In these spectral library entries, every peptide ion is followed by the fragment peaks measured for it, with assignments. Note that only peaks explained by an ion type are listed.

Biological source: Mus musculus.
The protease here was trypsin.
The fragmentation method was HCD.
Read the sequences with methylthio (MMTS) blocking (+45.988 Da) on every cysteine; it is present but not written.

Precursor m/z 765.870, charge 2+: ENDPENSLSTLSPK
129.102/13 y1-H2O
147.113/10 y1
185.092/11 int(SP)
199.108/12 int(PE-CO)
213.087/11 int(DP)
226.082/51 b2-H2O
227.102/30 int(PE)
244.093/16 b2
244.166/52 y2
331.197/48 y3
341.109/37 b3-H2O
341.145/13 int(PEN)
359.119/15 b3
438.161/10 b4-H2O
444.282/8 y4
545.329/17 y5
577.807/13 y11-H2O²⁺
578.303/21 y11-NH3²⁺
586.812/70 y11²⁺
632.362/45 y6
644.324/8 y12²⁺
745.445/27 y7
768.278/8 b7-H2O
832.478/46 y8
929.492/10 y9-NH3
946.522/52 y9
1075.565/24 y10
1155.594/8 y11-NH3
1172.616/100 y11
1287.645/19 y12
How sure: 0.99